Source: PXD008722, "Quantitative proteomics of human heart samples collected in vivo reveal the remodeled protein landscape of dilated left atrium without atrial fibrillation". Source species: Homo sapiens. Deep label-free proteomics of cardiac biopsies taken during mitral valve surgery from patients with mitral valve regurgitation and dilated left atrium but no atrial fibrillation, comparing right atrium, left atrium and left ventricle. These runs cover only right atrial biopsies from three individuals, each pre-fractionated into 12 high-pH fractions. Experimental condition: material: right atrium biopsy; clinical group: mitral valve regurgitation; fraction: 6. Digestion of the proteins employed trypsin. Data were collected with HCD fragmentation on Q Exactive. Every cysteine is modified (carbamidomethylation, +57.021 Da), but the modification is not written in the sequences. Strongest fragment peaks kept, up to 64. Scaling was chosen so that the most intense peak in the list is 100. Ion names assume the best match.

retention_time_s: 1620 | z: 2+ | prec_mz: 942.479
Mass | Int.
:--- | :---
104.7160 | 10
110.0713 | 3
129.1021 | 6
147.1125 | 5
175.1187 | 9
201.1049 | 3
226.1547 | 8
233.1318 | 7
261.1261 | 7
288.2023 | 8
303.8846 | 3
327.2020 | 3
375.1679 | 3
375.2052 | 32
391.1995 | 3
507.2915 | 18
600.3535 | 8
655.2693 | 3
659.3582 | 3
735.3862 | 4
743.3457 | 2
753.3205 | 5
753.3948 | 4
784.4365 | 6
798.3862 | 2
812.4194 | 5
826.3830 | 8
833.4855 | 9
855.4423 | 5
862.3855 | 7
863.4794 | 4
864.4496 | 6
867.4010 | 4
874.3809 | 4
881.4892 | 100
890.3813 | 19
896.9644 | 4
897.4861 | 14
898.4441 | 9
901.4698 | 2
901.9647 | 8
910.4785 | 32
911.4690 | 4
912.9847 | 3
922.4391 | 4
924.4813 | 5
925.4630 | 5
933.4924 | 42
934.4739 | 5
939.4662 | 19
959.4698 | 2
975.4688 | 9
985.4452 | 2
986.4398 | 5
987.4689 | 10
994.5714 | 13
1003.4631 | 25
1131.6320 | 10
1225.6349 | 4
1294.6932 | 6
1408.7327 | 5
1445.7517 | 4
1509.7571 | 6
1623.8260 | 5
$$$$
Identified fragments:
ion	m/z
y1	147.1125
y3	375.2052
y5	600.3535
y7	784.4365
y8	881.4892
y9	994.5714
y10	1131.6320
y11	1294.6932
y12	1408.7327
y14	1623.8260
y14^2	812.4194
b2	261.1261
b3	375.1679
b6	753.3205
b7	890.3813
b8	1003.4631
b13	1509.7571
y1-18	129.1021
y8-18	863.4794
b7-64	826.3830
b8-64	939.4662
b8-18	985.4452
b8-17	986.4398
b13-64	1445.7517
a2	233.1318
a7	862.3855
a8	975.4688
precursor-64^2	910.4785
internal PK	226.1547
internal PPSPK	507.2915
imm. H	110.0713
Putative peptide: M[Oxidation]LNTNYHLPPSPKPMK (confidence 99%)
Modifications: oxidation on M1
Chemical formula: C84H134N22O23S2
Calculated mass: 1882.9434 Da
Explained intensity: 65%
Protein: ATP synthase F(0) complex subunit 8 (MT-ATP8, P03928)
Observed mass: 1882.943 Da
Residues the ladder does not order: M1-L2, P10-S11, P12-K13, P14-M15